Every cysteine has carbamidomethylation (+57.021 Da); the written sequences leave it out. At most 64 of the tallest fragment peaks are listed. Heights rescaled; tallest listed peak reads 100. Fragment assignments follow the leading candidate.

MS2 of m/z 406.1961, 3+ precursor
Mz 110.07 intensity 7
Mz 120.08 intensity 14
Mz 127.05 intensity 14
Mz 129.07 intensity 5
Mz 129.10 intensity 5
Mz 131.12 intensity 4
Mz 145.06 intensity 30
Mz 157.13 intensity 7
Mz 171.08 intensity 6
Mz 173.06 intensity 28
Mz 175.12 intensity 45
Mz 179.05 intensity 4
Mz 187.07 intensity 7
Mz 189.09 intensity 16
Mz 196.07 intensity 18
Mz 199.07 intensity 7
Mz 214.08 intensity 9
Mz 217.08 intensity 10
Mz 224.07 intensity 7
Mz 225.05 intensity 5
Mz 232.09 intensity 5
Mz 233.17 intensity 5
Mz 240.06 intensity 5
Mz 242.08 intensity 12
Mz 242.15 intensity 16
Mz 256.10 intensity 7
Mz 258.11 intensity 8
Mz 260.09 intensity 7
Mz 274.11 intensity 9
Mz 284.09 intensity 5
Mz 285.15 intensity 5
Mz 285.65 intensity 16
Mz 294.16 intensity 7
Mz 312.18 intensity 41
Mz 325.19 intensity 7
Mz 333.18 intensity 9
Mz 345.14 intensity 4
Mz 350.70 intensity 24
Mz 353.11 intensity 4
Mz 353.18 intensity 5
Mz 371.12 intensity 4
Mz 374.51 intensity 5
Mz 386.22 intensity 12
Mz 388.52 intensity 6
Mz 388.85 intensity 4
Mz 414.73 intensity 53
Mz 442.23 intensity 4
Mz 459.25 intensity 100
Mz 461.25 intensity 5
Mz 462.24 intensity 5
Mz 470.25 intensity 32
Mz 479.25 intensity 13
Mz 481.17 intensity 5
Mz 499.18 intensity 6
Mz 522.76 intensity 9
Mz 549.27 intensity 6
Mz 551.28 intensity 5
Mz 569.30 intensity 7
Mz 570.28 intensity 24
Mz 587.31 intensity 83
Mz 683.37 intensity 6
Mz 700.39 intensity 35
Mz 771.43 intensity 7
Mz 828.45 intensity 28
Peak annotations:
- 175.12: y1 +R
- 312.18: y2 +H
- 459.25: y3 +F
- 587.31: y4 +Q
- 294.16: y4^2
- 700.39: y5 +L
- 350.70: y5^2
- 771.43: y6 +A
- 386.22: y6^2
- 828.45: y7 +G
- 414.73: y7^2
- 479.25: y8^2 +E
- 522.76: y9^2 +S
- 551.28: y10^2 +G
- 173.06: b2 +N(deam)G
- 260.09: b3 +S
- 442.23: y3-NH3
- 569.30: y4-H2O
- 570.28: y4-NH3
- 285.65: y4-NH3^2
- 683.37: y5-NH3
- 470.25: y8-H2O^2
- 242.08: b3-H2O
- 371.12: b4-H2O
- 499.18: b6-H2O
- 145.06: a2
- 232.09: a3
- 129.07: internal-GA
- 187.07: internal-EG
- 189.09: internal-SE-CO
- 199.07: internal-SE-H2O
- 217.08: internal-SE
- 242.15: internal-LQ
- 256.10: internal-GSE-H2O
- 258.11: internal-EGA
- 274.11: internal-GSE
- 345.14: internal-SEGA
- 110.07: imm. H
- 120.08: imm. F
Best hit: N(deam)GSEGALQFHR
Confidence: almost certain, 99%
Next best: nothing close
Modified residues: deamidation on N1; Protein match: Vasoactive intestinal polypeptide receptor 2 (VIPR2, P41587); Position in protein: 413-423; Protein's organism: Homo sapiens; Observed mass: 1215.566 Da

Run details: The sample material stems from Homo sapiens. The proteins had been digested by trypsin. Which fragmentation method? HCD.